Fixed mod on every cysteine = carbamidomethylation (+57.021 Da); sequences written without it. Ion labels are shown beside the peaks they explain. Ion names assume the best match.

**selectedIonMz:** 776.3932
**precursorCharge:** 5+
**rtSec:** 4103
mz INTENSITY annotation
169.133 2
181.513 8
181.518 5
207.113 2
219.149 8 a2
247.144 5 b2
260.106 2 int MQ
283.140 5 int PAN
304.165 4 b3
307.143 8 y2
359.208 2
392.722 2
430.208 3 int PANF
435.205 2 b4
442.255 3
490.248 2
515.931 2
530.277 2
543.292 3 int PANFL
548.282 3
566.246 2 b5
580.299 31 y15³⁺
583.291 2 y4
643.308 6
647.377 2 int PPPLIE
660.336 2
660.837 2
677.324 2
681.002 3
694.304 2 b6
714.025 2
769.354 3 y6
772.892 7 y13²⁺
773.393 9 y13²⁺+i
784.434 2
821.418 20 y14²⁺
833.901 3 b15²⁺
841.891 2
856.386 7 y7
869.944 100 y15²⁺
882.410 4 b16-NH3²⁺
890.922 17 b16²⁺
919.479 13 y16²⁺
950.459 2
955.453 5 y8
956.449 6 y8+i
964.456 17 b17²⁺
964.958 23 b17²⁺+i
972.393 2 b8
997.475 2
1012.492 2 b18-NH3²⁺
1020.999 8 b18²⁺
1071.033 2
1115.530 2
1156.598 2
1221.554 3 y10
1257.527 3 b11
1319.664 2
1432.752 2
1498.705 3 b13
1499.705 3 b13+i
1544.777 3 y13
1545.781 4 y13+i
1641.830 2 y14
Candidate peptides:
1. FVGMMQYDGDLKLPANFLVPPPLIEHVSGEYLCK 99%
PTMs: only the fixed ones; Molecular formula: C179H273N41O49S3; Monoisotopic mass: 3876.9293 Da; Mass error: +0.1 ppm; Cleavages seen: 21 of 33; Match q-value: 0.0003

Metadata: Species of origin: Chlamydomonas reinhardtii. The sample was digested using trypsin. What were the spectra measured on? Orbitrap Eclipse.